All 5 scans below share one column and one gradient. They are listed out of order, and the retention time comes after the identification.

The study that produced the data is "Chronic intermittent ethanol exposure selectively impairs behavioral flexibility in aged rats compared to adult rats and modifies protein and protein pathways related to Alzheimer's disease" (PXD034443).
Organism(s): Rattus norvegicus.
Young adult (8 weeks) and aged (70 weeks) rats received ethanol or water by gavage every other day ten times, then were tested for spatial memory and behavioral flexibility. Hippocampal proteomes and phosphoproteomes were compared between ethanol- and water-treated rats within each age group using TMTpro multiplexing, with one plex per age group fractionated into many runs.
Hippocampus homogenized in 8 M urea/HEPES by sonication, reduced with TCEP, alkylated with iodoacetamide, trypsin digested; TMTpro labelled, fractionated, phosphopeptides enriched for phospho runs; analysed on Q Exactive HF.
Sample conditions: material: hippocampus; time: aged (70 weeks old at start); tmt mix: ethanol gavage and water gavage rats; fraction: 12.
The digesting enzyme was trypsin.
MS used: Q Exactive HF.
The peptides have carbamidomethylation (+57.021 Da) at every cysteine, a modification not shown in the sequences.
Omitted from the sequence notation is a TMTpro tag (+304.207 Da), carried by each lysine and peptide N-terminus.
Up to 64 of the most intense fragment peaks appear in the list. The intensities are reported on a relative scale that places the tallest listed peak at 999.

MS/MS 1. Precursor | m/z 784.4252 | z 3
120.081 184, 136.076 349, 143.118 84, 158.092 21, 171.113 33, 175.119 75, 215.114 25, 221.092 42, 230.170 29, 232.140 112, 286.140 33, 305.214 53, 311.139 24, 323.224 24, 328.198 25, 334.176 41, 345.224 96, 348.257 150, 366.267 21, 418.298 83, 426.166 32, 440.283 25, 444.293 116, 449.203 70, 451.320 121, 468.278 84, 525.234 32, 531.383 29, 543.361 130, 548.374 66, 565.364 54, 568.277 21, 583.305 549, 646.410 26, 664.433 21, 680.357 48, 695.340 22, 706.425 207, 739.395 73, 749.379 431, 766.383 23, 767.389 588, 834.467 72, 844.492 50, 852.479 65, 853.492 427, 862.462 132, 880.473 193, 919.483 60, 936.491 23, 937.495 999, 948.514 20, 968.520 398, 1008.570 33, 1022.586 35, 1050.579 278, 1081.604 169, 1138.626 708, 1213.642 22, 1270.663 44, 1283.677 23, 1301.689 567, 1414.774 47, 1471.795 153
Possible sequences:
1) YDPSIGIYGLDFYVVLGR (99%)
Fragment matches:
120.081 184 <imm F>, 136.076 349 <imm Y>, 143.118 84 <int(IG-CO)>, 158.092 21 <y_1-NH3>, 171.113 33 <int(IG)>, 175.119 75 <y_1>, 215.114 25 <y_2-NH3>, 221.092 42 <int(YG)>, 230.170 29 <?>, 232.140 112 <y_2>, 286.140 33 <int(GLD)>, 305.214 53 <intact tag>, 311.139 24 <int(FY)>, 323.224 24 <?>, 328.198 25 <y_3-NH3>, 334.176 41 <int(GIY)>, 345.224 96 <y_3>, 348.257 150 <?>, 366.267 21 <?>, 418.298 83 <?>, 426.166 32 <int(DFY)>, 440.283 25 <a_1>, 444.293 116 <y_4>, 449.203 70 <int(YGLD)>, 451.320 121 <?>, 468.278 84 <b_1>, 525.234 32 <int(DFYV)>, 531.383 29 <?>, 543.361 130 <y_5>, 548.374 66 <?>, 565.364 54 <?>, 568.277 21 <?>, 583.305 549 <b_2>, 646.410 26 <?>, 664.433 21 <?>, 680.357 48 <b_3>, 695.340 22 <?>, 706.425 207 <y_6>, 739.395 73 <a_4>, 749.379 431 <b_4-H2O>, 766.383 23 <?>, 767.389 588 <b_4>, 834.467 72 <?>, 844.492 50 <?>, 852.479 65 <a_5>, 853.492 427 <y_7>, 862.462 132 <b_5-H2O>, 880.473 193 <b_5>, 919.483 60 <b_6-H2O>, 936.491 23 <?>, 937.495 999 <b_6>, 948.514 20 <?>, 968.520 398 <y_8>, 1008.570 33 <?>, 1022.586 35 <a_7>, 1050.579 278 <b_7>, 1081.604 169 <y_9>, 1138.626 708 <y_10>, 1213.642 22 <b_8>, 1270.663 44 <b_9>, 1283.677 23 <y_11-H2O>, 1301.689 567 <y_11>, 1414.774 47 <y_12>, 1471.795 153 <y_13>
Recorded at 105.1 min

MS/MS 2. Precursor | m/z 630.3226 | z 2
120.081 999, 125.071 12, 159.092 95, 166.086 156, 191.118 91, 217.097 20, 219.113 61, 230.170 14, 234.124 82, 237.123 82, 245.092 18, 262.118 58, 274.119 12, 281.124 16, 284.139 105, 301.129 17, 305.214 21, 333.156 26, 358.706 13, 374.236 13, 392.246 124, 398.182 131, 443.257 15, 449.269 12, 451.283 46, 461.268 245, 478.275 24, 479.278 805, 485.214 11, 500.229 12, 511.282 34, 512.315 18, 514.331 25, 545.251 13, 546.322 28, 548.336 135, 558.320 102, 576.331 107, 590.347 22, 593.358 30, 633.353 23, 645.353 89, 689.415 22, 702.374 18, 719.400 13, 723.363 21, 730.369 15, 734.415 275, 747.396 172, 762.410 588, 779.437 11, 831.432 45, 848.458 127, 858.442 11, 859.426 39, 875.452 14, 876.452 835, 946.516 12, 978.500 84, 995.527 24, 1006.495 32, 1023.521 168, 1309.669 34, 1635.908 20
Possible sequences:
1) SSPWNFAF (99%)
Fragment matches:
120.081 999 <imm F>, 125.071 12 <?>, 159.092 95 <imm W>, 166.086 156 <y_1>, 191.118 91 <?>, 217.097 20 <?>, 219.113 61 <y_2-H2O>, 230.170 14 <?>, 234.124 82 <int(NF-CO)>, 237.123 82 <y_2>, 245.092 18 <?>, 262.118 58 <int(NF)>, 274.119 12 <?>, 281.124 16 <?>, 284.139 105 <int(PW)>, 301.129 17 <int(WN)>, 305.214 21 <intact tag>, 333.156 26 <int(NFA)>, 358.706 13 <?>, 374.236 13 <?>, 392.246 124 <b_1>, 398.182 131 <int(PWN)>, 443.257 15 <?>, 449.269 12 <?>, 451.283 46 <a_2>, 461.268 245 <b_2-H2O>, 478.275 24 <?>, 479.278 805 <b_2>, 485.214 11 <int(SPWN)>, 500.229 12 <?>, 511.282 34 <?>, 512.315 18 <?>, 514.331 25 <?>, 545.251 13 <int(PWNF)>, 546.322 28 <?>, 548.336 135 <a_3>, 558.320 102 <b_3-H2O>, 576.331 107 <b_3>, 590.347 22 <?>, 593.358 30 <?>, 633.353 23 <?>, 645.353 89 <?>, 689.415 22 <?>, 702.374 18 <?>, 719.400 13 <?>, 723.363 21 <?>, 730.369 15 <?>, 734.415 275 <a_4>, 747.396 172 <?>, 762.410 588 <b_4>, 779.437 11 <?>, 831.432 45 <?>, 848.458 127 <a_5>, 858.442 11 <b_5-H2O>, 859.426 39 <b_5-NH3>, 875.452 14 <?>, 876.452 835 <b_5>, 946.516 12 <?>, 978.500 84 <?>, 995.527 24 <a_6>, 1006.495 32 <b_6-NH3>, 1023.521 168 <b_6>, 1309.669 34 <?>, 1635.908 20 <?>
Recorded at 100.0 min

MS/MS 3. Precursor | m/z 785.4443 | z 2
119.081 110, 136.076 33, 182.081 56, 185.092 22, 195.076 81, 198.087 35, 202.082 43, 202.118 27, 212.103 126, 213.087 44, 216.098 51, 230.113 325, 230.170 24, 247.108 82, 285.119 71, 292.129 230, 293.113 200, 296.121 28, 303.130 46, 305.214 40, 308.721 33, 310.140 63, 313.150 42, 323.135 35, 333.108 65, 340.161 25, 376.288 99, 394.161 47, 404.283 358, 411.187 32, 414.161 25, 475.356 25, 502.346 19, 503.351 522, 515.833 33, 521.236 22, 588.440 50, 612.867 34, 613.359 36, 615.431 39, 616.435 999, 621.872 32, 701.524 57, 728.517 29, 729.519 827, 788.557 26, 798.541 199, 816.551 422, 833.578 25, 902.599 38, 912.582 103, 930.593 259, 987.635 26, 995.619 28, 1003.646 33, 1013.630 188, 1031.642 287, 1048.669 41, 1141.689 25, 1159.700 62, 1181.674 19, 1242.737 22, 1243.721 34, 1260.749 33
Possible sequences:
1) VVLLSNTQTQY (99%)
Fragment matches:
119.081 110 <?>, 136.076 33 <imm Y>, 182.081 56 <y_1>, 185.092 22 <?>, 195.076 81 <?>, 198.087 35 <int(NT-H2O)>, 202.082 43 <int(SN)>, 202.118 27 <int(TQ-CO)>, 212.103 126 <int(TQ-H2O)>, 213.087 44 <?>, 216.098 51 <int(NT)>, 230.113 325 <int(TQ)>, 230.170 24 <?>, 247.108 82 <?>, 285.119 71 <int(SNT-H2O)>, 292.129 230 <y_2-H2O>, 293.113 200 <y_2-NH3>, 296.121 28 <?>, 303.130 46 <int(SNT)>, 305.214 40 <intact tag>, 308.721 33 <?>, 310.140 63 <y_2>, 313.150 42 <?>, 323.135 35 <?>, 333.108 65 <?>, 340.161 25 <?>, 376.288 99 <a_1>, 394.161 47 <y_3-NH3>, 404.283 358 <b_1>, 411.187 32 <y_3>, 414.161 25 <?>, 475.356 25 <a_2>, 502.346 19 <?>, 503.351 522 <b_2>, 515.833 33 <?>, 521.236 22 <y_4-H2O>, 588.440 50 <a_3>, 612.867 34 <?>, 613.359 36 <?>, 615.431 39 <?>, 616.435 999 <b_3>, 621.872 32 <?>, 701.524 57 <a_4>, 728.517 29 <?>, 729.519 827 <b_4>, 788.557 26 <a_5>, 798.541 199 <b_5-H2O>, 816.551 422 <b_5>, 833.578 25 <?>, 902.599 38 <a_6>, 912.582 103 <b_6-H2O>, 930.593 259 <b_6>, 987.635 26 <?>, 995.619 28 <?>, 1003.646 33 <a_7>, 1013.630 188 <b_7-H2O>, 1031.642 287 <b_7>, 1048.669 41 <?>, 1141.689 25 <b_8-H2O>, 1159.700 62 <b_8>, 1181.674 19 <?>, 1242.737 22 <b_9-H2O>, 1243.721 34 <b_9-NH3>, 1260.749 33 <b_9>
Recorded at 83.2 min

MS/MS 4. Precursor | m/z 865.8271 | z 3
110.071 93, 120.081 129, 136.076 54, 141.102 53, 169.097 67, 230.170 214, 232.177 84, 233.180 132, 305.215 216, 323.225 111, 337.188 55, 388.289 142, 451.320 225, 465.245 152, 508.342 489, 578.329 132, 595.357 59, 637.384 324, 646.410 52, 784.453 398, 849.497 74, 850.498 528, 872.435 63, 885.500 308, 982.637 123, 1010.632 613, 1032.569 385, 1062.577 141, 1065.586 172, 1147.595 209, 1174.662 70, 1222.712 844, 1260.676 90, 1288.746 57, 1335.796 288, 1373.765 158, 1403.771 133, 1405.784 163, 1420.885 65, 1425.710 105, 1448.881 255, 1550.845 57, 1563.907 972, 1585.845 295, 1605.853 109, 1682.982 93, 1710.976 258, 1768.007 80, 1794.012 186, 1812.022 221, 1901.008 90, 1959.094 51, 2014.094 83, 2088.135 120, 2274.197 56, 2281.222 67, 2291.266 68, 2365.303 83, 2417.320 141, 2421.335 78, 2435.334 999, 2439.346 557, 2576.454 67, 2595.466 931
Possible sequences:
1) CLKPDLLDFTFEGK (99%)
Fragment matches:
110.071 93 <?>, 120.081 129 <imm F>, 136.076 54 <?>, 141.102 53 <?>, 169.097 67 <?>, 230.170 214 <?>, 232.177 84 <?>, 233.180 132 <?>, 305.215 216 <intact tag>, 323.225 111 <?>, 337.188 55 <?>, 388.289 142 <?>, 451.320 225 <y_1>, 465.245 152 <b_1>, 508.342 489 <y_2>, 578.329 132 <b_2>, 595.357 59 <?>, 637.384 324 <y_3>, 646.410 52 <?>, 784.453 398 <y_4>, 849.497 74 <?>, 850.498 528 <?>, 872.435 63 <?>, 885.500 308 <y_5>, 982.637 123 <a_3>, 1010.632 613 <b_3>, 1032.569 385 <y_6>, 1062.577 141 <?>, 1065.586 172 <?>, 1147.595 209 <y_7>, 1174.662 70 <?>, 1222.712 844 <b_5>, 1260.676 90 <y_8>, 1288.746 57 <?>, 1335.796 288 <b_6>, 1373.765 158 <y_9>, 1403.771 133 <?>, 1405.784 163 <?>, 1420.885 65 <a_7>, 1425.710 105 <?>, 1448.881 255 <b_7>, 1550.845 57 <?>, 1563.907 972 <b_8>, 1585.845 295 <y_11>, 1605.853 109 <?>, 1682.982 93 <a_9>, 1710.976 258 <b_9>, 1768.007 80 <?>, 1794.012 186 <b_10-H2O>, 1812.022 221 <b_10>, 1901.008 90 <?>, 1959.094 51 <b_11>, 2014.094 83 <?>, 2088.135 120 <b_12>, 2274.197 56 <?>, 2281.222 67 <?>, 2291.266 68 <?>, 2365.303 83 <?>, 2417.320 141 <?>, 2421.335 78 <?>, 2435.334 999 <?>, 2439.346 557 <?>, 2576.454 67 <?>, 2595.466 931 <parent>
Recorded at 88.2 min

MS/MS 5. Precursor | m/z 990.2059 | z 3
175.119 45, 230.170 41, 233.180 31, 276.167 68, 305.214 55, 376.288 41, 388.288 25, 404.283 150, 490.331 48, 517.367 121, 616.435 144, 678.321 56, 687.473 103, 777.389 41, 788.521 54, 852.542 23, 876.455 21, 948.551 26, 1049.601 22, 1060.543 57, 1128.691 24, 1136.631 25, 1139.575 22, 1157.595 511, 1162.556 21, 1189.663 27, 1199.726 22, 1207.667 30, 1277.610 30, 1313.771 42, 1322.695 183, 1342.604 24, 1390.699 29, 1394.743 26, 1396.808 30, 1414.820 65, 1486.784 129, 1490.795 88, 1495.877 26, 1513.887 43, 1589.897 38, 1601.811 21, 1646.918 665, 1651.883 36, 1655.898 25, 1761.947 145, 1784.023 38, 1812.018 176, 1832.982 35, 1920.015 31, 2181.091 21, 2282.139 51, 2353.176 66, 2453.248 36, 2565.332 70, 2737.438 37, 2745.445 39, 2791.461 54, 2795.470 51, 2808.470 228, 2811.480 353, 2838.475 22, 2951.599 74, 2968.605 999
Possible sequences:
1) VLVATCTSAN(deam)GKPPSVVSWETR (99%)
Fragment matches:
175.119 45 <y_1>, 230.170 41 <?>, 233.180 31 <?>, 276.167 68 <y_2>, 305.214 55 <intact tag>, 376.288 41 <a_1>, 388.288 25 <?>, 404.283 150 <b_1>, 490.331 48 <int(GK)>, 517.367 121 <b_2>, 616.435 144 <b_3>, 678.321 56 <y_5>, 687.473 103 <b_4>, 777.389 41 <y_6>, 788.521 54 <b_5>, 852.542 23 <?>, 876.455 21 <y_7>, 948.551 26 <b_6>, 1049.601 22 <b_7>, 1060.543 57 <y_9>, 1128.691 24 <?>, 1136.631 25 <b_8>, 1139.575 22 <y_10-H2O>, 1157.595 511 <y_10>, 1162.556 21 <?>, 1189.663 27 <b_18(2+)>, 1199.726 22 <?>, 1207.667 30 <b_9>, 1277.610 30 <?>, 1313.771 42 <?>, 1322.695 183 <b_10>, 1342.604 24 <?>, 1390.699 29 <?>, 1394.743 26 <?>, 1396.808 30 <?>, 1414.820 65 <?>, 1486.784 129 <?>, 1490.795 88 <?>, 1495.877 26 <?>, 1513.887 43 <?>, 1589.897 38 <y_11>, 1601.811 21 <?>, 1646.918 665 <y_12>, 1651.883 36 <?>, 1655.898 25 <?>, 1761.947 145 <y_13>, 1784.023 38 <a_12>, 1812.018 176 <b_12>, 1832.982 35 <y_14>, 1920.015 31 <y_15>, 2181.091 21 <y_17>, 2282.139 51 <y_18>, 2353.176 66 <y_19>, 2453.248 36 <?>, 2565.332 70 <y_21>, 2737.438 37 <?>, 2745.445 39 <?>, 2791.461 54 <?>, 2795.470 51 <?>, 2808.470 228 <?>, 2811.480 353 <?>, 2838.475 22 <?>, 2951.599 74 <?>, 2968.605 999 <parent>
Recorded at 72.5 min